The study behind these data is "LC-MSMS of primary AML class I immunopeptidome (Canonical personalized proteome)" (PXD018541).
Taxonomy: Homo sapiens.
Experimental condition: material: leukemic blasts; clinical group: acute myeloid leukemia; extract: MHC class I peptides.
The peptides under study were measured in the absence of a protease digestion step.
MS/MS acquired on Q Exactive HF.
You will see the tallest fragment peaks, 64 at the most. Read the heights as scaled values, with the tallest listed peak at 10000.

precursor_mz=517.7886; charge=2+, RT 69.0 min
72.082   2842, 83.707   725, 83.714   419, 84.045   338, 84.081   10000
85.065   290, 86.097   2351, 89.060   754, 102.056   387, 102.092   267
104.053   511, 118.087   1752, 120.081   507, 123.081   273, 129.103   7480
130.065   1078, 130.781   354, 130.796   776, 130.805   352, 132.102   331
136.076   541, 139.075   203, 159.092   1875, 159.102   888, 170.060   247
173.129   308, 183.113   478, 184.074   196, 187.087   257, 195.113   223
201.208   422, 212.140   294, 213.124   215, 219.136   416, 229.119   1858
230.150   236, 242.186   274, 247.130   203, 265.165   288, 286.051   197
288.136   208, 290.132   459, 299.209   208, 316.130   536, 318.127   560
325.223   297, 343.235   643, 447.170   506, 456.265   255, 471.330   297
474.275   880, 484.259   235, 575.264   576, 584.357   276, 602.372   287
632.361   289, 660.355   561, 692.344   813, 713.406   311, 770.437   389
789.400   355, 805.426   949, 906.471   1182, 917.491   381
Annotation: y1 +V (118.087); y2 +E (247.130); y5 +KMW (692.344); y6 +I (805.426); y7 +T (906.471); b2 +KT (230.150); b3 +I (343.235); b4 +K (471.330); b5 +M (602.372); b7 +WE (917.491); y2-H2O (229.119); b2-H2O (212.140); b2-NH3 (213.124); b3-H2O (325.223); b5-H2O (584.357); b6-H2O (770.437); internal MWE (447.170); internal TIKM (474.275); internal KMWE (575.264); imm V (72.082); imm E-H2O (84.045); imm K-NH3 (84.081); imm L/I (86.097); imm E (102.056); imm M (104.053); imm W (159.092)
Leading candidate: KTIKMWEV
Assignment confidence: high, 99%
Molecular formula: C48H79N11O12S
Monoisotopic mass: 1033.5630 Da
Share of listed intensity explained: 57%
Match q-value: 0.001
From protein: Platelet-activating factor acetylhydrolase IB subunit beta (PAFAH1B1, P43034)
Taxon: Homo sapiens